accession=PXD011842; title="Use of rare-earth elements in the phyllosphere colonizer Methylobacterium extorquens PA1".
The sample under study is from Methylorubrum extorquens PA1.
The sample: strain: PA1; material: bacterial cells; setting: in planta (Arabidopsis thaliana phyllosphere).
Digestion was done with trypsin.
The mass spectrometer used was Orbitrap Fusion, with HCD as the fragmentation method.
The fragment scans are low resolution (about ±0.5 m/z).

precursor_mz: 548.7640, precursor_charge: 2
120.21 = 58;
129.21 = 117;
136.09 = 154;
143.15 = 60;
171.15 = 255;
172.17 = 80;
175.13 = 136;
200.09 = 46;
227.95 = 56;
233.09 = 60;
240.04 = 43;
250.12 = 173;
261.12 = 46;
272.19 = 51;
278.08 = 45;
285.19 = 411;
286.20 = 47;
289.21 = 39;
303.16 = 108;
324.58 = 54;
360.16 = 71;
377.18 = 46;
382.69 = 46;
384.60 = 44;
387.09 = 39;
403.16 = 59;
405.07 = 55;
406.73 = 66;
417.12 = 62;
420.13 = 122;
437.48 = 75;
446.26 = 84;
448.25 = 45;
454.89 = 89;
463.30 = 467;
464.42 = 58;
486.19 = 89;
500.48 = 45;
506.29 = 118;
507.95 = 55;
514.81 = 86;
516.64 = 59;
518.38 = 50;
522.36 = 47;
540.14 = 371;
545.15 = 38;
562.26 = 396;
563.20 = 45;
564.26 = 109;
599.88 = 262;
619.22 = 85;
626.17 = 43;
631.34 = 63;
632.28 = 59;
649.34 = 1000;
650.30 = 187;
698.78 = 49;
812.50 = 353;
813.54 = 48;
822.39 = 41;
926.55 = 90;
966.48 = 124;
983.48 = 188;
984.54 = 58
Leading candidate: LGNYSVC(+57.02)QR
Match probability: 99%
Could also be: none in contention
Mods: carbamidomethylation on C7
Precursor error: +0.3 ppm
Bonds covered: 8 of 8
Assigned peaks:
120.21 = 58 (?);
129.21 = 117 (?);
136.09 = 154 (imm. Y);
143.15 = 60 (a2);
171.15 = 255 (b2);
172.17 = 80 (?);
175.13 = 136 (y1);
200.09 = 46 (?);
227.95 = 56 (?);
233.09 = 60 (?);
240.04 = 43 (?);
250.12 = 173 (?);
261.12 = 46 (?);
272.19 = 51 (?);
278.08 = 45 (?);
285.19 = 411 (b3);
286.20 = 47 (?);
289.21 = 39 (?);
303.16 = 108 (y2);
324.58 = 54 (?);
360.16 = 71 (?);
377.18 = 46 (?);
382.69 = 46 (?);
384.60 = 44 (?);
387.09 = 39 (?);
403.16 = 59 (?);
405.07 = 55 (?);
406.73 = 66 (y6(2+));
417.12 = 62 (?);
420.13 = 122 (?);
437.48 = 75 (?);
446.26 = 84 (y3-17);
448.25 = 45 (b4);
454.89 = 89 (y7-18(2+));
463.30 = 467 (y3);
464.42 = 58 (y3 isotope);
486.19 = 89 (?);
500.48 = 45 (?);
506.29 = 118 (?);
507.95 = 55 (?);
514.81 = 86 (?);
516.64 = 59 (?);
518.38 = 50 (?);
522.36 = 47 (?);
540.14 = 371 (parent-18(2+));
545.15 = 38 (?);
562.26 = 396 (y4);
563.20 = 45 (y4 isotope);
564.26 = 109 (?);
599.88 = 262 (?);
619.22 = 85 (?);
626.17 = 43 (?);
631.34 = 63 (y5-18);
632.28 = 59 (?);
649.34 = 1000 (y5);
650.30 = 187 (y5 isotope);
698.78 = 49 (?);
812.50 = 353 (y6);
813.54 = 48 (y6 isotope);
822.39 = 41 (?);
926.55 = 90 (y7);
966.48 = 124 (y8-17);
983.48 = 188 (y8);
984.54 = 58 (y8 isotope)